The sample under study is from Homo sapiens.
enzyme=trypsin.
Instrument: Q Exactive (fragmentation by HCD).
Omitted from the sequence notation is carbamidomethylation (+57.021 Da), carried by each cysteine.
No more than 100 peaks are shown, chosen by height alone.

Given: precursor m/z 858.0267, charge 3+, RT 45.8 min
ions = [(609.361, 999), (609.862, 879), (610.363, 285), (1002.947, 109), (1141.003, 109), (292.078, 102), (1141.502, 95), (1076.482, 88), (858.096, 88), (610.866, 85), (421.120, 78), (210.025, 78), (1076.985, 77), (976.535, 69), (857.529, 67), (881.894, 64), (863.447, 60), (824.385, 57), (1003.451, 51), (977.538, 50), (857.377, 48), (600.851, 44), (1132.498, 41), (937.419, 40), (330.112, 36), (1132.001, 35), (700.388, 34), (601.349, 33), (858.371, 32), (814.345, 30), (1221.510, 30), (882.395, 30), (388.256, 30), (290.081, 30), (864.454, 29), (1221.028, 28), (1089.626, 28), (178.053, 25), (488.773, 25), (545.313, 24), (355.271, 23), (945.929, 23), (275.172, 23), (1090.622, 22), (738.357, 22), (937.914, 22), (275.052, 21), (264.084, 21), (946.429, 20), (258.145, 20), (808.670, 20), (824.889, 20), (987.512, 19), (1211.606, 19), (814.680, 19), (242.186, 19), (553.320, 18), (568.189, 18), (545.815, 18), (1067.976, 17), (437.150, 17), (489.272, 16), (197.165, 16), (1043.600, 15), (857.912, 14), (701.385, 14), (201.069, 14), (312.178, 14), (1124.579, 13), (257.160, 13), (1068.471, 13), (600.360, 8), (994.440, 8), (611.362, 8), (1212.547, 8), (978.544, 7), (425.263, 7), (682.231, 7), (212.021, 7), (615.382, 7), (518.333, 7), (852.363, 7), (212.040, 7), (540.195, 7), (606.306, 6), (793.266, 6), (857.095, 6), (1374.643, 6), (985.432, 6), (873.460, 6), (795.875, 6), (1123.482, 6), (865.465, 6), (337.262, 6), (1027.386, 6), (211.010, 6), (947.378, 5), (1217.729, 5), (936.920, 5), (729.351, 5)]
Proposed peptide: MCEFNQN[+0.9840]GDTYSHNEENILQK
P(correct): 95%
Modified residues: deamidation on N7
Error: -2.3 ppm
Bond coverage: 16 of 20
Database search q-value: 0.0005
From protein: RB-associated KRAB zinc finger protein (RBAK, Q9NYW8)
Protein's organism: Homo sapiens
Precursor neutral mass: 2571.058 Da
Order not shown by the fragments: T10-Y11, N17-I18, Q20-K21
Fragment matches: y2-H2O 257.16; y2-NH3 258.15; a2 264.08; y2 275.17; b2 292.08; y3 388.26; b3 421.12; internal CEF 437.15; a4 540.20; b4 568.19; y10^2 606.31; y5 615.38; b5 682.23; y12-H2O^2 729.35; y12^2 738.36; b6-NH3 793.27; y13^2 795.88; y20^3 814.35; y20^3 isotope 814.68; y14^2 824.39; y14^2 isotope 824.89; y7 873.46; y15^2 881.89; y15^2 isotope 882.40; y16-H2O^2 936.92; y16-NH3^2 937.42; y16-NH3^2 isotope 937.91; y16^2 945.93; y16^2 isotope 946.43; y8 987.51; y17-NH3^2 994.44; y17^2 1002.95; y17^2 isotope 1003.45; y18-NH3^2 1067.98; y18-NH3^2 isotope 1068.47; y18^2 1076.48; y18^2 isotope 1076.99; y9 1124.58; y19-H2O^2 1132.00; y19-H2O^2 isotope 1132.50; y19^2 1141.00; y19^2 isotope 1141.50; y10 1211.61; y20^2 1221.03